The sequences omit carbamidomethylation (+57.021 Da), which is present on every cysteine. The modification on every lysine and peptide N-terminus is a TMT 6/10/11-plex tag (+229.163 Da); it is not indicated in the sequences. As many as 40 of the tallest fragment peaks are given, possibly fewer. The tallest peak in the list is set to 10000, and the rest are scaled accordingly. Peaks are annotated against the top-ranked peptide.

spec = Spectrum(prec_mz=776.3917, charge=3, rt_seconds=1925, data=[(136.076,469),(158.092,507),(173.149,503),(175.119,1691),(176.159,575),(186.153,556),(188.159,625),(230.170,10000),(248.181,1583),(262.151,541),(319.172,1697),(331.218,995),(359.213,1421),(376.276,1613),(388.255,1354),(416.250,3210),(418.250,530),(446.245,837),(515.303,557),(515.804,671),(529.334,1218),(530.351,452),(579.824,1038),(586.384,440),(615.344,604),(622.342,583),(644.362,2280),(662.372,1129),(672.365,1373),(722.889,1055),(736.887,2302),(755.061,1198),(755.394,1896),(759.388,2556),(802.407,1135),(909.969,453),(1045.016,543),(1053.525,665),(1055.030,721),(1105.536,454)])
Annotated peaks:
175.119  y1 +R
262.151  y2 +S
359.213  b1 +E
446.245  b2 +S
515.303  b5++ +PKE
579.824  b6++ +E
615.344  b7++ +A
672.365  b8++ +N
736.887  b9++ +E
802.407  b10++ +M
158.092  y1-NH3
1105.536  y10-CH4SO
331.218  a1
418.250  a2
755.061  precursor-CH4SO+++
230.170  whole tag
515.804  b5++ isotope
755.394  precursor-CH4SO+++ isotope
Candidate peptides:
* ESPKEEANEMLTTM(ox)SR: 65%
* ESPKEEANEM(ox)LTTMSR: 35%
Observed mass: 2326.153 Da

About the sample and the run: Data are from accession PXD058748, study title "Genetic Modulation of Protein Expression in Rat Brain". Taxonomy: Rattus norvegicus. Sample details: material: whole brain. The protease here was trypsin. Recorded with HCD fragmentation (instrument: Orbitrap Fusion).